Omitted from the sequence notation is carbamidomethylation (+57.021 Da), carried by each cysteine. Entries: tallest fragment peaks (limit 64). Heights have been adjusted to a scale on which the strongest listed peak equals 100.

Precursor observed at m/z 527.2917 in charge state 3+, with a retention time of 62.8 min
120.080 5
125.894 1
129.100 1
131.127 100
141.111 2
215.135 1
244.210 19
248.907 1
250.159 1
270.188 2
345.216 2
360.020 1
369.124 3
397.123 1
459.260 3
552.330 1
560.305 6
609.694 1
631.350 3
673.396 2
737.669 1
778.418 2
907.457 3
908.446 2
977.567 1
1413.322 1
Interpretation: TLRPYFELTNAVR
Match confidence: 90%
Elemental formula: C72H114N20O20
Mass error: +0.9 ppm
Intensity explained: 16%
Bonds covered: 7 of 12
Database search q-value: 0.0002
Precursor neutral mass: 1578.853 Da
Order not shown by the fragments: T1-L2, R3-Y5, A11-R13
Ions assigned: 560.305 [y5], 120.080 [immonium F], 459.260 [y4], 631.350 [b5], 907.457 [b7], 673.396 [y6], 778.418 [b6], 345.216 [y3], 215.135 [b2]

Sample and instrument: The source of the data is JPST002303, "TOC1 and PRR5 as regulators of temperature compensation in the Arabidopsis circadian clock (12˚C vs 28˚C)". Sample source (organism): Arabidopsis thaliana. Proteins were cut into peptides with trypsin. The measurements used Orbitrap Exploris 480 as the mass spectrometer and HCD for fragmentation.